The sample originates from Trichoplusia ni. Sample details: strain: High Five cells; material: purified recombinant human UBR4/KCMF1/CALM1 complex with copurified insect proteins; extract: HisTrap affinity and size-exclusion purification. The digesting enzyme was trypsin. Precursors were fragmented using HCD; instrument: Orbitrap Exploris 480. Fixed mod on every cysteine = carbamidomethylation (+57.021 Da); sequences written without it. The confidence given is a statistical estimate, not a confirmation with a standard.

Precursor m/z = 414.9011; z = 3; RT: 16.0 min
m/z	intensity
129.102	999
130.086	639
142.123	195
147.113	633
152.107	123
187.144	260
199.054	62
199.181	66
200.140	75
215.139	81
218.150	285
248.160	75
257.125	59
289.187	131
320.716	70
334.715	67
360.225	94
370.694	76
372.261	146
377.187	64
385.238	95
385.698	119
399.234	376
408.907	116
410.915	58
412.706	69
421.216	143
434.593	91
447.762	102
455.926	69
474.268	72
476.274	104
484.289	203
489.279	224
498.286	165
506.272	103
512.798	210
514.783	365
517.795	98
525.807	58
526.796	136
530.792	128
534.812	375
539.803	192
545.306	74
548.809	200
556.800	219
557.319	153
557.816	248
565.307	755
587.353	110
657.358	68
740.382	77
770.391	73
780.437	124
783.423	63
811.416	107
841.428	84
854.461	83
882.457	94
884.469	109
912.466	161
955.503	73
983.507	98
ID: LTARQQANAAAK
Confidence: confident
Mods: none
Formula: C51H91N19O17
Explained intensity: 45%
Bond coverage: 8 of 11
Source protein: Protein strawberry notch isoform X1 (LOC113494396, A0A7E5VJK9)
Residues: 684-695
Taxon: Trichoplusia ni
Precursor neutral mass: 1241.681 Da
Residues the ladder does not order: A3-Q6
Peak assignments:
129.102	999	y1-H2O
130.086	639	y1-NH3
142.123	195	?
147.113	633	y1
152.107	123	?
187.144	260	a2
199.054	62	?
199.181	66	?
200.140	75	y2-H2O
215.139	81	b2
218.150	285	y2
248.160	75	?
257.125	59	internal-ANA
289.187	131	y3
320.716	70	?
334.715	67	?
360.225	94	y4
370.694	76	?
372.261	146	?
377.187	64	?
385.238	95	?
385.698	119	?
399.234	376	?
408.907	116	?
410.915	58	?
412.706	69	?
421.216	143	?
434.593	91	?
447.762	102	?
455.926	69	?
474.268	72	y5
476.274	104	?
484.289	203	?
489.279	224	?
498.286	165	?
506.272	103	y10-NH3++
512.798	210	?
514.783	365	y10++
517.795	98	?
525.807	58	?
526.796	136	?
530.792	128	?
534.812	375	?
539.803	192	?
545.306	74	y6
548.809	200	?
556.800	219	y11-NH3++
557.319	153	?
557.816	248	?
565.307	755	y11++
587.353	110	?
657.358	68	?
740.382	77	?
770.391	73	?
780.437	124	?
783.423	63	?
811.416	107	?
841.428	84	?
854.461	83	?
882.457	94	?
884.469	109	?
912.466	161	?
955.503	73	?
983.507	98	?